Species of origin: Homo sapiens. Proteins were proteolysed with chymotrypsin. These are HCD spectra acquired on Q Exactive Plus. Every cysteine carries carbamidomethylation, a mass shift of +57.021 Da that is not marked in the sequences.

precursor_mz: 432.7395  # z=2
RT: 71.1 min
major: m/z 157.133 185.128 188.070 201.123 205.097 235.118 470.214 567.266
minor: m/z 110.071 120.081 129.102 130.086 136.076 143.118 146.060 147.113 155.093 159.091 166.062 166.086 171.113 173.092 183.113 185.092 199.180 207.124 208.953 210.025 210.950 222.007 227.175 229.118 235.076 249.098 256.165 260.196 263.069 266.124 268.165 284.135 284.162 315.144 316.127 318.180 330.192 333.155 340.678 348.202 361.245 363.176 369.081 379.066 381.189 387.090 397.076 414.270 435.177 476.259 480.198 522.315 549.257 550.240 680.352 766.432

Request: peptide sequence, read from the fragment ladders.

Taking the precursor at m/z 432.7395 with its charge of 2+, we get a neutral mass of 863.464 Da.

y series, C-terminal residue first, counted from water plus a proton (19.018):
y1 205.097: +186.079 = W
y2 333.155: +128.058 = Q
y3 470.214: +137.059 = H
y4 567.266: +97.052 = P
y5 680.352: +113.086 = L/I
Intact peptide (MH+) less the final y ion: 184.12 = tentatively A + L/I, order unknown

These steps get as far as [gap 184.12]LPHQW, leaving the gaps open. Each L may be isoleucine.

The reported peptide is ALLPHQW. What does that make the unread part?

Gap 184.12 -> AL (184.121)
Whole peptide: calculated 863.465 Da, measured 863.464.

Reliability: secure, 99%
Fragment matches: y1 205.097 | y2 333.155 | y3 470.214 | y4 567.266 | y4^2 284.135 | y5 680.352 | y5^2 340.678 | b2 185.128 | y2-H2O 315.144 | y2-NH3 316.127 | y4-H2O 549.257 | y4-NH3 550.240 | a2 157.133 | internal LL-CO 199.180 | internal PH-CO 207.124 | internal LL 227.175 | internal PH 235.118 | internal HQ 266.124 | internal LPH 348.202 | internal PHQ 363.176 | internal LPHQ 476.259 | imm H 110.071 | imm W 159.091